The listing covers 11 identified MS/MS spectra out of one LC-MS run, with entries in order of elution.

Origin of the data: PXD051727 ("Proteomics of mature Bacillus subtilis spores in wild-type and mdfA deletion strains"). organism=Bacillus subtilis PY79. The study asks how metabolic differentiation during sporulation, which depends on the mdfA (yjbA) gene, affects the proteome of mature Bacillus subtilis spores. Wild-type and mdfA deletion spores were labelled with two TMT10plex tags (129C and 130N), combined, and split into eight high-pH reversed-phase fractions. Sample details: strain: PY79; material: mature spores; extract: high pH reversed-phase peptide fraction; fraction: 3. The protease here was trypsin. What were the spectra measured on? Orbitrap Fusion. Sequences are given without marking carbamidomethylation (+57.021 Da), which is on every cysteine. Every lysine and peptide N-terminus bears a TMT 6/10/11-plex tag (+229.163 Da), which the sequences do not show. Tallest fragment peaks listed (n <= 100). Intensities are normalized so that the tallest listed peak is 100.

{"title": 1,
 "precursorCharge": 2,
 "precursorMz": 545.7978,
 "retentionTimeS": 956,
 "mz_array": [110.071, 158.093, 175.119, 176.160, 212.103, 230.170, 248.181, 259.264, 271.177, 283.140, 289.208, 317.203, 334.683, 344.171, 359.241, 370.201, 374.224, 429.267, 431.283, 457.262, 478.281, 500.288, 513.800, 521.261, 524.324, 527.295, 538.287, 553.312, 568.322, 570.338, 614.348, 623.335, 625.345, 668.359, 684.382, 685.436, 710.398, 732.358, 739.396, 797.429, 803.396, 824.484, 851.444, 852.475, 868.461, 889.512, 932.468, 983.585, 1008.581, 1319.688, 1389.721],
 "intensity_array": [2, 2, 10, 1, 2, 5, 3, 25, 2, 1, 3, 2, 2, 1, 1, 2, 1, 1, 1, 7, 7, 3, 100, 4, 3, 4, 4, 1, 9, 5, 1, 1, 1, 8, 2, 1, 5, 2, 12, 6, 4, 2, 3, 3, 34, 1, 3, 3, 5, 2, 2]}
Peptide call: SGM(ox)PNAIR
Conf.: 90%
Alternatives: n/a
Modifications: oxidation on M3
Precursor mass error: +0.6 ppm
Protein: Nicotinate phosphoribosyltransferase (pncB, O32090)
Taxon: Bacillus subtilis
Fragment matches: 175.119 [y1] | 359.241 [y3] | 570.338 [y5] | 317.203 [b1] | 374.224 [b2] | 521.261 [b3] | 732.358 [b5] | 803.396 [b6] | 158.093 [y1-NH3] | 271.177 [y2-NH3] | 553.312 [y5-NH3] | 710.398 [y7-CH4SO] | 457.262 [b3-CH4SO] | 668.359 [b5-CH4SO] | 739.396 [b6-CH4SO] | 852.475 [b7-CH4SO] | 289.208 [a1] | 513.800 [prec-CH4SO++] | 230.170 [tag ion]

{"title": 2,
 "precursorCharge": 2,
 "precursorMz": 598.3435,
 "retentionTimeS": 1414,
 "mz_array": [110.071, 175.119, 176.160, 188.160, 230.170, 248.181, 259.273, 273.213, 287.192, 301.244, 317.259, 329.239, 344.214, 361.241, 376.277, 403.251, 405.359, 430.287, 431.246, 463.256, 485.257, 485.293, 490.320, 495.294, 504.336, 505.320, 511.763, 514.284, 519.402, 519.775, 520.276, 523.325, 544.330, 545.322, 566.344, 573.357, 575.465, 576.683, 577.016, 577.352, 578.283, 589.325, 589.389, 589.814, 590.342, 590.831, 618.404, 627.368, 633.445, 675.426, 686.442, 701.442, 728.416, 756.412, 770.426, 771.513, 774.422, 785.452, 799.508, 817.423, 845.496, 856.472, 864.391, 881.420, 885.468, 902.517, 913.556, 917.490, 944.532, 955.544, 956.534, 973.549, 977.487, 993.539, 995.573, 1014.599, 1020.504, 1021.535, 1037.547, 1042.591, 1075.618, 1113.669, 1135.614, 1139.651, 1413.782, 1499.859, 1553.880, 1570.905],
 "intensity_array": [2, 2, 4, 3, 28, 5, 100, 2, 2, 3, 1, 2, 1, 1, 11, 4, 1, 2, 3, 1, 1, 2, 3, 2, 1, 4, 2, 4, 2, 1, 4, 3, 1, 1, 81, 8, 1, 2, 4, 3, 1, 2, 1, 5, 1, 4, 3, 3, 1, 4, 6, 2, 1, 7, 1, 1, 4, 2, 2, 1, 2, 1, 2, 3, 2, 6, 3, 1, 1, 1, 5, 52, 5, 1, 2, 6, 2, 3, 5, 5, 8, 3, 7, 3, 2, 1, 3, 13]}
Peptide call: GGSM(ox)IEK
Conf.: 90%
Alternatives: n/a
Modifications: oxidation on M4
Precursor mass error: +3.4 ppm
Protein: Uncharacterized protein YceH (yceH, O34833)
Taxon: Bacillus subtilis
Fragment matches: 376.277 [y1] | 505.320 [y2] | 618.404 [y3] | 287.192 [b1] | 344.214 [b2] | 431.246 [b3] | 578.283 [b4] | 701.442 [y4-CH4SO] | 845.496 [y6-CH4SO] | 514.284 [b4-CH4SO] | 627.368 [b5-CH4SO] | 756.412 [b6-CH4SO] | 403.251 [a3] | 566.344 [prec-CH4SO++] | 230.170 [tag ion]

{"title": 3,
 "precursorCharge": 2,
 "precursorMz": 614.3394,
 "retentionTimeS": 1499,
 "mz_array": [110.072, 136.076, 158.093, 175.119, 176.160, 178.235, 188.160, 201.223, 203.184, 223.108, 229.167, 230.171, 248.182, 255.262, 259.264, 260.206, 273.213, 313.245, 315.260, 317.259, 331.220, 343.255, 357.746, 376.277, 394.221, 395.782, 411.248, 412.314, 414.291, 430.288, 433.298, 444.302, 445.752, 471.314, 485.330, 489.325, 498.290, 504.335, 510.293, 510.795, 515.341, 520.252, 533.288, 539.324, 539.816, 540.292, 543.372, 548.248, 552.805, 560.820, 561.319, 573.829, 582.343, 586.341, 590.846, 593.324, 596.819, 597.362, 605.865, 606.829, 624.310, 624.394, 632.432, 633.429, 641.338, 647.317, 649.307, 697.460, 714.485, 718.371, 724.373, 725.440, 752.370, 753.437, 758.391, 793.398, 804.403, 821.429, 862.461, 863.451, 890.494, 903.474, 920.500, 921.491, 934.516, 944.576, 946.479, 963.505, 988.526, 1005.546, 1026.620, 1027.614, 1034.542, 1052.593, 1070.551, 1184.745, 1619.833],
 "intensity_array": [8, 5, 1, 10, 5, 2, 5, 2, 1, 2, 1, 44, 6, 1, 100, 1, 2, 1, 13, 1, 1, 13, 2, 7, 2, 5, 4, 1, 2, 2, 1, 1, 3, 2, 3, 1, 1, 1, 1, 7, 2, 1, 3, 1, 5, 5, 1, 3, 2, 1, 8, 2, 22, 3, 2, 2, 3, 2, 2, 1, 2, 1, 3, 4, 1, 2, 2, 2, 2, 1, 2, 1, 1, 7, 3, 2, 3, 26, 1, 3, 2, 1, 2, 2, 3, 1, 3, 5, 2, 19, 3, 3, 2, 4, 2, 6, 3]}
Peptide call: LPM(ox)TEHVR
Conf.: 90%
Alternatives: n/a
Modifications: oxidation on M3
Precursor mass error: -0.2 ppm
Protein: Putative tRNA (cytidine(34)-2'-O)-methyltransferase (cspR, O31590)
Taxon: Bacillus subtilis
Fragment matches: 175.119 [y1] | 411.248 [y3] | 540.292 [y4] | 641.338 [y5] | 343.255 [b1] | 158.093 [y1-NH3] | 394.221 [y3-NH3] | 624.310 [y5-NH3] | 724.373 [y6-CH4SO] | 821.429 [y7-CH4SO] | 624.394 [b4-CH4SO] | 753.437 [b5-CH4SO] | 890.494 [b6-CH4SO] | 315.260 [a1] | 412.314 [a2] | 582.343 [prec-CH4SO++] | 110.072 [imm. H] | 230.171 [tag ion]

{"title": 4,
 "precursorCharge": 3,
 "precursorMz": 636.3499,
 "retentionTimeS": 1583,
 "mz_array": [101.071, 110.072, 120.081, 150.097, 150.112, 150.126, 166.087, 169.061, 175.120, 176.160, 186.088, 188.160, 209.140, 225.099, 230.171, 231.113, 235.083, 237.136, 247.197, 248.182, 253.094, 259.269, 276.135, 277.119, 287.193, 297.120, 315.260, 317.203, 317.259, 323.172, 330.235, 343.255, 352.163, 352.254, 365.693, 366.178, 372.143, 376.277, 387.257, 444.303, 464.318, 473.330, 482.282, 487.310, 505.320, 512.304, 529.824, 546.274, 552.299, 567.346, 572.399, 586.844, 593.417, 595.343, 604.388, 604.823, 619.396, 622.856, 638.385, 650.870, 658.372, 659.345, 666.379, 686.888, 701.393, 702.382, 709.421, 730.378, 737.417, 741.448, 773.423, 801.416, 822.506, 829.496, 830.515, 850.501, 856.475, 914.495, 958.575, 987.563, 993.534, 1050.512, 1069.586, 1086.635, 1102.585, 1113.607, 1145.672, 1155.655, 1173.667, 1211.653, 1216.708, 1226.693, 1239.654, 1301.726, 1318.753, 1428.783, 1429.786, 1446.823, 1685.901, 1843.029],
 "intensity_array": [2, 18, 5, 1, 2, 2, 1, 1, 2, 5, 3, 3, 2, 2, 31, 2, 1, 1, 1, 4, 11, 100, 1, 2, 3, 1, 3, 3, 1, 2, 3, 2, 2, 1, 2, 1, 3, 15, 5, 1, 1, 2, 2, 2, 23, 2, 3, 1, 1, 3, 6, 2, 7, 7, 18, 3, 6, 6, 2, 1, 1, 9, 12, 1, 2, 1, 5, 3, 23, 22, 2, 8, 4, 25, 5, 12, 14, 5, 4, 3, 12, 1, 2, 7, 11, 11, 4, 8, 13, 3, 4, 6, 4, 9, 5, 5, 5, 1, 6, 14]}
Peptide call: GQPM(ox)AAIHDHVEK
Conf.: 90%
Alternatives: n/a
Modifications: oxidation on M4
Precursor mass error: +7.4 ppm
Protein: Uncharacterized protein YqfD (yqfD, P54469)
Taxon: Bacillus subtilis
Fragment matches: 376.277 [y1] | 505.320 [y2] | 604.388 [y3] | 741.448 [y4] | 856.475 [y5] | 993.534 [y6] | 287.193 [b1] | 512.304 [b3] | 659.345 [b4] | 730.378 [b5] | 801.416 [b6] | 914.495 [b7] | 487.310 [y2-H2O] | 1428.783 [y11-CH4SO] | 595.343 [b4-CH4SO] | 666.379 [b5-CH4SO] | 737.417 [b6-CH4SO] | 850.501 [b7-CH4SO] | 987.563 [b8-CH4SO] | 1102.585 [b9-CH4SO] | 1239.654 [b10-CH4SO] | 387.257 [a2] | 702.382 [a5] | 773.423 [a6] | 352.163 [int(DHV)] | 366.178 [int(IHD)] | 101.071 [imm. Q] | 110.072 [imm. H] | 230.171 [tag ion] | 1429.786 [y11-CH4SO isotope]

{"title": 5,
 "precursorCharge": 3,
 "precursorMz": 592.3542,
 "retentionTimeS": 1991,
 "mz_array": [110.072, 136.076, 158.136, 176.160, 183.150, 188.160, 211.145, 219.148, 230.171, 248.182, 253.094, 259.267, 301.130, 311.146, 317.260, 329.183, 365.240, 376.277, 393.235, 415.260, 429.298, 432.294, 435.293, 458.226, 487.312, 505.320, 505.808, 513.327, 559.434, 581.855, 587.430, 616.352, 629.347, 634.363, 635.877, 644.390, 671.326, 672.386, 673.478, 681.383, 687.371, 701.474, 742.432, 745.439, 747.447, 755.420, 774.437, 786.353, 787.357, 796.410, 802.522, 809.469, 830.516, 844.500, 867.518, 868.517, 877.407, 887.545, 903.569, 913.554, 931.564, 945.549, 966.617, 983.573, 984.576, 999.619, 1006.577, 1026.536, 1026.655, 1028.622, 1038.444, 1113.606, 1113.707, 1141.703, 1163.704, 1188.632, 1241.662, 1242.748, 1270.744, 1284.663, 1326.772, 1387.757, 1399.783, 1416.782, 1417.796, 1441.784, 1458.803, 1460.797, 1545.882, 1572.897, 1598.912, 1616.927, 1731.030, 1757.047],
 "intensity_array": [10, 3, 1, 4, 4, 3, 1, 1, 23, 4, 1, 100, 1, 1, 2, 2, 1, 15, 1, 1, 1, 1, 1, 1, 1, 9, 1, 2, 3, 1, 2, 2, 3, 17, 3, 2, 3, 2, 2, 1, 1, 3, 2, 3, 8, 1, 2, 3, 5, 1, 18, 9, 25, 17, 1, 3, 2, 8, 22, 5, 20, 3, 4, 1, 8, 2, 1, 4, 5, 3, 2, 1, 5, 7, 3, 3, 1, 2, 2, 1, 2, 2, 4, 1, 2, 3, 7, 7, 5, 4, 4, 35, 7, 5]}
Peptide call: KGGETPIEEK
Conf.: 99%
Alternatives: n/a
Modifications: only the fixed ones
Precursor mass error: -2.1 ppm
Protein: Teichoic acid poly(glycerol phosphate) polymerase (tagF, P13485)
Taxon: Bacillus subtilis
Fragment matches: 376.277 [y1] | 505.320 [y2] | 634.363 [y3] | 747.447 [y4] | 844.500 [y5] | 945.549 [y6] | 1188.632 [y9] | 587.430 [b1] | 701.474 [b3] | 830.516 [b4] | 931.564 [b5] | 1028.622 [b6] | 1141.703 [b7] | 1270.744 [b8] | 635.877 [b8++] | 1399.783 [b9] | 487.312 [y2-H2O] | 616.352 [y3-H2O] | 1113.606 [y8-H2O] | 913.554 [b5-H2O] | 505.808 [b6-H2O++] | 559.434 [a1] | 673.478 [a3] | 802.522 [a4] | 903.569 [a5] | 1113.707 [a7] | 1242.748 [a8] | 230.171 [tag ion]

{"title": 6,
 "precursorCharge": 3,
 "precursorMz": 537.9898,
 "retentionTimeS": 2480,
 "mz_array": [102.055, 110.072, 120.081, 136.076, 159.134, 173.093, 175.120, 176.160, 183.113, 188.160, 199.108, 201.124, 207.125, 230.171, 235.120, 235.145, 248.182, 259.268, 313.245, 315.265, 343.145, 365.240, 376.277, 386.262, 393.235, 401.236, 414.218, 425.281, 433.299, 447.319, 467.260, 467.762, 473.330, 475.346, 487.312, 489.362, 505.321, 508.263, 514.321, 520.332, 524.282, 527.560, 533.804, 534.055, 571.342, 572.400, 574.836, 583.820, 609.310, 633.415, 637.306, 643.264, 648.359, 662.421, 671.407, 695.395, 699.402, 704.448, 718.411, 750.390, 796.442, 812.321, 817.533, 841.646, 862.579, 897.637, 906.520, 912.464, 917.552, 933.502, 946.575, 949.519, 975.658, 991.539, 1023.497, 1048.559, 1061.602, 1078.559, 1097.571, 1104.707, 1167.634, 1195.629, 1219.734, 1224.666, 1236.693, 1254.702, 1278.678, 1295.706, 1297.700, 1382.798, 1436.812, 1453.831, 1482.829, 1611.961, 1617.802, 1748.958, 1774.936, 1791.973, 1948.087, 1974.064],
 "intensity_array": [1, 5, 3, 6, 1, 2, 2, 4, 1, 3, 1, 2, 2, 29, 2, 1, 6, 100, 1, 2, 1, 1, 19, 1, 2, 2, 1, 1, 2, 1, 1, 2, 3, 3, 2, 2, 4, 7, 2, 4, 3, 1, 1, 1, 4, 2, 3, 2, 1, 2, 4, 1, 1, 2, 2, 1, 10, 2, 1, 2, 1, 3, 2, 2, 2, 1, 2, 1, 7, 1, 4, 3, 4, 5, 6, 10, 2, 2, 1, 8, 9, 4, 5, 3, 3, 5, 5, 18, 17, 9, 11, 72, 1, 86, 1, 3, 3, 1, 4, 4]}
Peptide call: YDELKEK
Conf.: 90%
Alternatives: n/a
Modifications: only the fixed ones
Precursor mass error: -0.8 ppm
Protein: 6-phosphogluconate dehydrogenase, NAD(+)-dependent, decarboxylating (gntZ, P12013)
Taxon: Bacillus subtilis
Fragment matches: 376.277 [y1] | 505.321 [y2] | 862.579 [y3] | 975.658 [y4] | 1104.707 [y5] | 1219.734 [y6] | 393.235 [b1] | 508.263 [b2] | 637.306 [b3] | 750.390 [b4] | 1236.693 [b6] | 487.312 [y2-H2O] | 365.240 [a1] | 609.310 [a3] | 1611.961 [prec] | 102.055 [imm. E] | 136.076 [imm. Y] | 230.171 [tag ion]

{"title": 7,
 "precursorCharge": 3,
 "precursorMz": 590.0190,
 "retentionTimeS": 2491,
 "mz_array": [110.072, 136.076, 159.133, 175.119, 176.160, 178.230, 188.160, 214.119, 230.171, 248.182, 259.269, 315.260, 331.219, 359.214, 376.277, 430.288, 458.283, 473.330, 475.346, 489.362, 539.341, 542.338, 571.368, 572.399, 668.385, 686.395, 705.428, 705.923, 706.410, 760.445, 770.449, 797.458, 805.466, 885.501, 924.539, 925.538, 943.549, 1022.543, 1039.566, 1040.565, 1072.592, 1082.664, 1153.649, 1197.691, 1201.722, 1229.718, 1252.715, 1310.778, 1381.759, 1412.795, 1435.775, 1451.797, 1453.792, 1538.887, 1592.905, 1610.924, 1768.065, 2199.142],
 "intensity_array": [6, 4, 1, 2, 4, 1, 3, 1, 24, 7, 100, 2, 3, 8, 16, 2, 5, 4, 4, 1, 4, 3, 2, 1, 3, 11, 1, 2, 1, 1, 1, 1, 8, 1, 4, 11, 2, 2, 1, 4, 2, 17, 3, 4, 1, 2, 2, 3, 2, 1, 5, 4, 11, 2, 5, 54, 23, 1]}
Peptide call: EVIDGKEYK
Conf.: 99%
Alternatives: n/a
Modifications: only the fixed ones
Precursor mass error: -2.0 ppm
Protein: Thioredoxin reductase (trxB, P80880)
Taxon: Bacillus subtilis
Fragment matches: 376.277 [y1] | 539.341 [y2] | 668.385 [y3] | 1082.664 [y5] | 1197.691 [y6] | 1310.778 [y7] | 705.428 [y8++] | 359.214 [b1] | 458.283 [b2] | 571.368 [b3] | 686.395 [b4] | 1229.718 [b7] | 331.219 [a1] | 430.288 [a2] | 1201.722 [a7] | 1768.065 [prec] | 136.076 [imm. Y] | 230.171 [tag ion]

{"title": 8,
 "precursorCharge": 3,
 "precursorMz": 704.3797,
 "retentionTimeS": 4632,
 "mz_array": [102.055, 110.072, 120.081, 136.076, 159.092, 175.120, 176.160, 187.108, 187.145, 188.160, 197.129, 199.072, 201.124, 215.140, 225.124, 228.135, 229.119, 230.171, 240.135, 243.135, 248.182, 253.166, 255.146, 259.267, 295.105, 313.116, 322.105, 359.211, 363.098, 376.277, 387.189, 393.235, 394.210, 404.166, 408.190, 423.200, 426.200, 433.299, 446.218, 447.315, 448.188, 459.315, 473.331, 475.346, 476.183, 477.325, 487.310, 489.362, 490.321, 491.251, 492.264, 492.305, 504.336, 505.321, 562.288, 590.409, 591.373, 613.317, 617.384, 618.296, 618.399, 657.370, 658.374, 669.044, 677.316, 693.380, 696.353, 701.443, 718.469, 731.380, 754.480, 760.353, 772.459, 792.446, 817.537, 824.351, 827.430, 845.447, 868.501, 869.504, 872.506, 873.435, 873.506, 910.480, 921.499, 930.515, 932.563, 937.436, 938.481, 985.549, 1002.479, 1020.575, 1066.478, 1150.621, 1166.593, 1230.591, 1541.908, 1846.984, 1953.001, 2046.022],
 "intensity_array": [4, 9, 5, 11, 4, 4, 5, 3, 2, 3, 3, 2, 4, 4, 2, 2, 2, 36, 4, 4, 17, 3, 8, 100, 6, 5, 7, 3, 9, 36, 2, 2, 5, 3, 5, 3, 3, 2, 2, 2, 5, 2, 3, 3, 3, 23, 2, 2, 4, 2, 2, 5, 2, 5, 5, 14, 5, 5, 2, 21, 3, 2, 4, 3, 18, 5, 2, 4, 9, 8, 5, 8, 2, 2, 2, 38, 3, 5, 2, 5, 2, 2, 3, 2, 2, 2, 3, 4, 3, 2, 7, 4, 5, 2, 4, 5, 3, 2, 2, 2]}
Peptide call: M(ox)NADM(ox)IELDVQLTK
Conf.: 90%
Alternatives: n/a
Modifications: oxidation on M1 and oxidation on M5
Precursor mass error: +5.5 ppm
Protein: Putative glycerophosphodiester phosphodiesterase YhdW (yhdW, O07592)
Taxon: Bacillus subtilis
Fragment matches: 376.277 [y1] | 477.325 [y2] | 590.409 [y3] | 718.469 [y4] | 817.537 [y5] | 932.563 [y6] | 491.251 [b2] | 562.288 [b3] | 677.316 [b4] | 824.351 [b5] | 937.436 [b6] | 1066.478 [b7] | 459.315 [y2-H2O] | 701.443 [y4-NH3] | 613.317 [b4-CH4SO] | 760.353 [b5-CH4SO] | 873.435 [b6-CH4SO] | 1002.479 [b7-CH4SO] | 1230.591 [b9-CH4SO] | 102.055 [imm. E] | 230.171 [tag ion]

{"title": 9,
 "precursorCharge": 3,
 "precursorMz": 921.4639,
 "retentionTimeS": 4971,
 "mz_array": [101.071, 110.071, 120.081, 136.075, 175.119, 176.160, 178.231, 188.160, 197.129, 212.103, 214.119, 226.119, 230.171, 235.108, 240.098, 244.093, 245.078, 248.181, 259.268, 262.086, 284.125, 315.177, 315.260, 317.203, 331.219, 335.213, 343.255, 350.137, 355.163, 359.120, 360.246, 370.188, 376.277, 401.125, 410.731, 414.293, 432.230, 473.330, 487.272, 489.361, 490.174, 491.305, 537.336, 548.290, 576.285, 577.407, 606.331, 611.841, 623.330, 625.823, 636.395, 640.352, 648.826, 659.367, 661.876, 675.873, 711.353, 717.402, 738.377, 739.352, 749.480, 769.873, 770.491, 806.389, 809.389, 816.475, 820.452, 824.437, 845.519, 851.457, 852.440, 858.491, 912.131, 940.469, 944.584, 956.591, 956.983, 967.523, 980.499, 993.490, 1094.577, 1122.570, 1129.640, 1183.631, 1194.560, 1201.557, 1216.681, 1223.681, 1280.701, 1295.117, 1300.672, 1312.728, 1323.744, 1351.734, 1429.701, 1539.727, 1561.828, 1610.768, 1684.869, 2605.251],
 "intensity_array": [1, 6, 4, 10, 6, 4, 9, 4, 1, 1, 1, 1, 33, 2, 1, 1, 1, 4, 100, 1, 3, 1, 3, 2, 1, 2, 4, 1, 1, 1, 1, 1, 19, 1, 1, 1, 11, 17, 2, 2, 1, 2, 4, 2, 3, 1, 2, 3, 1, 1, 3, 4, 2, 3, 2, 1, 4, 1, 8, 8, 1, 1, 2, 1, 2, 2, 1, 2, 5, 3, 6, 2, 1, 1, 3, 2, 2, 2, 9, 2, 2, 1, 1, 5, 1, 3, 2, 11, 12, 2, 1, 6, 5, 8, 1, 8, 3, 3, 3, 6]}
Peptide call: SDGSYISFDENACVIIRDDK
Conf.: 90%
Alternatives: n/a
Modifications: only the fixed ones
Precursor mass error: +2.3 ppm
Protein: Large ribosomal subunit protein uL14 (rplN, P12875)
Taxon: Bacillus subtilis
Fragment matches: 376.277 [y1] | 491.305 [y2] | 606.331 [y3] | 1561.828 [y11] | 317.203 [b1] | 432.230 [b2] | 576.285 [b4] | 739.352 [b5] | 852.440 [b6] | 1201.557 [b9] | 858.491 [y5-NH3] | 548.290 [a4] | 711.353 [a5] | 824.437 [a6] | 120.081 [imm. F] | 136.075 [imm. Y] | 230.171 [tag ion]
Probably co-isolated: EQHNLEISDQDAVAYALYPK [z=3] - 473.330 [y2] | 487.272 [b2] | 636.395 [y3] | 738.377 [b4] | 749.480 [y4] | 851.457 [b5] | 980.499 [b6]

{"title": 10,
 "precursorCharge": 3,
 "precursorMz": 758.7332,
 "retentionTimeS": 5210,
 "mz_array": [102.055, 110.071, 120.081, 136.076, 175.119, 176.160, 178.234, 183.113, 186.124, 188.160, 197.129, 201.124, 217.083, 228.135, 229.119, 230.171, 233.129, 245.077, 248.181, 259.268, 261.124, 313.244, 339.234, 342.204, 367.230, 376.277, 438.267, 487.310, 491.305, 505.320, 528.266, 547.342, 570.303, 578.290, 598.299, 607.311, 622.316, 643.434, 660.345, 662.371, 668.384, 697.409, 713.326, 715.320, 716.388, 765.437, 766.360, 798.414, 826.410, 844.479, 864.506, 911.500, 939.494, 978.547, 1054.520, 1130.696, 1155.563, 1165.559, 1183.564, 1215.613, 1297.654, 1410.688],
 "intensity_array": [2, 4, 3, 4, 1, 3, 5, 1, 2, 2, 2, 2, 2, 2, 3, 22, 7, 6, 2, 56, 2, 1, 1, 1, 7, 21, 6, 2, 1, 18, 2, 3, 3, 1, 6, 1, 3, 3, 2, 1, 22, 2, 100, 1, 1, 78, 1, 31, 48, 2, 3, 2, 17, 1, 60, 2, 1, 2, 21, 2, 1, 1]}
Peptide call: HACDILDELNVPYEK
Conf.: 99%
Alternatives: n/a
Modifications: only the fixed ones
Precursor mass error: +0.4 ppm
Protein: N5-carboxyaminoimidazole ribonucleotide mutase (purE, P12044)
Taxon: Bacillus subtilis
Fragment matches: 376.277 [y1] | 505.320 [y2] | 668.384 [y3] | 765.437 [y4] | 864.506 [y5] | 978.547 [y6] | 367.230 [b1] | 438.267 [b2] | 598.299 [b3] | 713.326 [b4] | 826.410 [b5] | 939.494 [b6] | 1054.520 [b7] | 1183.564 [b8] | 1410.688 [b10] | 487.310 [y2-H2O] | 716.388 [y10-NH3++] | 1165.559 [b8-H2O] | 339.234 [a1] | 570.303 [a3] | 798.414 [a5] | 911.500 [a6] | 1155.563 [a8] | 197.129 [int(VP)] | 201.124 [int(DI-CO)] | 217.083 [int(DE-CO)] | 228.135 [int(LN)] | 229.119 [int(DI)] | 233.129 [int(PY-CO)] | 245.077 [int(DE)] | 261.124 [int(PY)] | 342.204 [int(DIL)] | 102.055 [imm. E] | 110.071 [imm. H] | 136.076 [imm. Y] | 230.171 [tag ion]

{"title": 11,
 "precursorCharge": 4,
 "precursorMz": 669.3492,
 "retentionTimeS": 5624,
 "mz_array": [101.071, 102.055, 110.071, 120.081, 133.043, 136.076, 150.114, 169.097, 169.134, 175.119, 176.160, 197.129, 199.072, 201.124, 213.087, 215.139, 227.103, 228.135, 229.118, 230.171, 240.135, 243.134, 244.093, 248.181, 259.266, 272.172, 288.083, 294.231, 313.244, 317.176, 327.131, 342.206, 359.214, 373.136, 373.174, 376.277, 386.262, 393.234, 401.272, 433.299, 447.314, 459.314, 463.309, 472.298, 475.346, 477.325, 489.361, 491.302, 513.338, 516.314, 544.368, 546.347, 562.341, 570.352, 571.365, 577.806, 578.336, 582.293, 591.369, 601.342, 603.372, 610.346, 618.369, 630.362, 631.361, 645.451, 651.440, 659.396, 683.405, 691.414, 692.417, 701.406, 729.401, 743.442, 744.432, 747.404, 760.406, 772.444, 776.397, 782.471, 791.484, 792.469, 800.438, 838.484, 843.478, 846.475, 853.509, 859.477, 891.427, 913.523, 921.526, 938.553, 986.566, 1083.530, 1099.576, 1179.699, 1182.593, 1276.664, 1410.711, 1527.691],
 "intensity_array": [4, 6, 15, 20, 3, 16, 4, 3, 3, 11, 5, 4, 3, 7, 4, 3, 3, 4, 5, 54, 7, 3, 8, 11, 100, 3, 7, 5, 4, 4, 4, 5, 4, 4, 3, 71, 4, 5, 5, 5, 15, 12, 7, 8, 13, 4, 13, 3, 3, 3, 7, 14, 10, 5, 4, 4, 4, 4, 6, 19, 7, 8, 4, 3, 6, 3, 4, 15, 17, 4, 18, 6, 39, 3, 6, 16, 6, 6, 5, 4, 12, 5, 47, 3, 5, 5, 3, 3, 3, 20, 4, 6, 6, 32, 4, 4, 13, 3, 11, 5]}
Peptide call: EIEQALLNEEIDMAVHSM(ox)K
Conf.: 98%
Alternatives: n/a
Modifications: oxidation on M18
Precursor mass error: -3.1 ppm
Protein: Porphobilinogen deaminase (hemC, P16616)
Taxon: Bacillus subtilis
Fragment matches: 376.277 [y1] | 610.346 [y3] | 747.404 [y4] | 846.475 [y5] | 582.293 [y8++] | 1276.664 [y9] | 359.214 [b1] | 472.298 [b2] | 601.342 [b3] | 729.401 [b4] | 800.438 [b5] | 913.523 [b6] | 459.314 [y2-CH4SO] | 546.347 [y3-CH4SO] | 683.405 [y4-CH4SO] | 782.471 [y5-CH4SO] | 853.509 [y6-CH4SO] | 1099.576 [y8-CH4SO] | 701.406 [a4] | 772.444 [a5] | 373.136 [int(NEE)] | 101.071 [imm. Q] | 102.055 [imm. E] | 110.071 [imm. H] | 230.171 [tag ion]